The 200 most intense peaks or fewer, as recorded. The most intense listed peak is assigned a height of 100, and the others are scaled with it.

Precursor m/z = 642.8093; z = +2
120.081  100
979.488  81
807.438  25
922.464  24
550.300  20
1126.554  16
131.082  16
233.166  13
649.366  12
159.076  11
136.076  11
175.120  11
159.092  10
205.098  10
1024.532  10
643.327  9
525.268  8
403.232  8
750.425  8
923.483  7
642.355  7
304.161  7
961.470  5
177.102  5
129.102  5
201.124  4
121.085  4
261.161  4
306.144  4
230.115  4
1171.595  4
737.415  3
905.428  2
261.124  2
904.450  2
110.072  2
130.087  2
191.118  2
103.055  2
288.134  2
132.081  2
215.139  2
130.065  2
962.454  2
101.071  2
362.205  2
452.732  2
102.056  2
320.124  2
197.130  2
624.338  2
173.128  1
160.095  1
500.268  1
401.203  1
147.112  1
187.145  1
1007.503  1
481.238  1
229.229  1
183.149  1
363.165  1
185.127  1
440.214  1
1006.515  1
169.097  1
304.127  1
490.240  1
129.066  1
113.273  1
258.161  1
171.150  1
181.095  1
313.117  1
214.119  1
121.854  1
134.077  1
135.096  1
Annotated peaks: Imm-F (120.081), y9+ (979.488), y8+ (922.464), y10+ (1126.554), a2+ (131.082), b2+ (159.076), y1+ (175.120), int. GF (205.098), y9-H2O+ (961.470), int. GF-CO (177.102), Imm-F isotope (121.085), b3+ (306.144), y8-NH3+ (905.428), y8-H2O+ (904.450), b3-H2O+ (288.134), y9-NH3+ (962.454), y8-H2O++ (452.732), y9-H2O++ (481.238), b4+ (363.165), y9++ (490.240)
Peptide matches:
1. TGFGGM[Oxidation]TANTRR	90%
Modified residues: oxidation on M6; Formula: C51H85N19O18S; Precursor error: -0.0 ppm; Bonds covered: 4 of 11; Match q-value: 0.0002; Protein: Cytochrome P450 monooxygenase ABA1 (SMACR_00265, A0A8S9A170); Species: Sordaria macrospora; Observed mass: 1283.604 Da

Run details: Source species: Sordaria macrospora. The study asks which proteins interact with the putative nucleoporin POM33 in Sordaria macrospora, and whether it anchors the STRIPAK complex. TagRFP-T pulldowns from a POM33-TagRFP-T complemented deletion strain were compared with a free TagRFP-T control strain, with three biological replicates in two independent experiments, followed by label-free quantification. Mycelium grown 3 d in liquid BMM; anti-TagRFP-T immunoprecipitation on Protein G Dynabeads; SDS-PAGE, lanes cut into 4 pieces, tryptic in-gel digestion, C18 StageTips; nanoLC C18 94 min gradient, Q Exactive HF, top10 HCD DDA; MaxQuant LFQ. Experimental condition: material: mycelium; medium: biomalt maize medium (BMM), liquid; time: 3 days growth; extract: anti-TagRFP-T pulldown, in-gel tryptic digest. Proteins were subjected to digestion with trypsin. Mass spectrometer: Q Exactive HF. These are deconvoluted peaks, so an ion of higher charge, the precursor included, can appear at its 1+ m/z.